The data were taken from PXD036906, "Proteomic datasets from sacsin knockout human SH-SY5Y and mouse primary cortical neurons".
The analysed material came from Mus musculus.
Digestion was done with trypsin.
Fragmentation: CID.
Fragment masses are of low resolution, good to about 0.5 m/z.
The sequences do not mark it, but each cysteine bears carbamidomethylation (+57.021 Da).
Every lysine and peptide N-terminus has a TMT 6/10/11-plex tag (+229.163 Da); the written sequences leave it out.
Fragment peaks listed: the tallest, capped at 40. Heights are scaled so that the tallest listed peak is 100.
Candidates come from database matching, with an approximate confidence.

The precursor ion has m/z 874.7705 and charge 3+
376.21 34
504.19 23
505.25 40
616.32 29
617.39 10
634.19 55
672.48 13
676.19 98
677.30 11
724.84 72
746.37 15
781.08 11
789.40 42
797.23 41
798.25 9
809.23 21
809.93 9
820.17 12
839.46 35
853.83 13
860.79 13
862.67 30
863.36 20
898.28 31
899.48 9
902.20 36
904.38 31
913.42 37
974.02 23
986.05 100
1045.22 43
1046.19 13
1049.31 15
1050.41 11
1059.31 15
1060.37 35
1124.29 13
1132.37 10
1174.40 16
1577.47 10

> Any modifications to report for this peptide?
No, there is none to report.

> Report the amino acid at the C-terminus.
It is lysine (K).

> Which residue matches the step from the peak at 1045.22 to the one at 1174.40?
The gap equals 129.18 and corresponds to glutamate (E), which has a residue mass of 129.04.

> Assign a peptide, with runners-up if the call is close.
GFEIPEFGDNLEFTYEEK
Conf.: near certain, 99%
Also possible: none found

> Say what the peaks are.
376.21 is y1, 505.25 is y2, 634.19 is y3, 676.19 is b4, 677.30 is b4 isotope, 724.84 is b11++, 789.40 is b12++, 797.23 is y4, 798.25 is y4 isotope, 853.83 is b13-H2O++, 860.79 is y12++, 862.67 is b13++, 898.28 is y5, 902.20 is b6, 904.38 is b14-H2O++, 913.42 is b14++, 974.02 is y14++, 986.05 is b15-H2O++, 1045.22 is y6, 1046.19 is y6 isotope, 1049.31 is b7, 1050.41 is b7 isotope, 1059.31 is b16++, 1124.29 is b17++, 1174.40 is y7, 1577.47 is b12

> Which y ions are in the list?
y1, y2, y3, y4, y5, y6, y7, y12 and y14.

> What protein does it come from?
Polynucleotide 5'-hydroxyl-kinase NOL9 (Nol9, Q3TZX8), residues 483 to 500.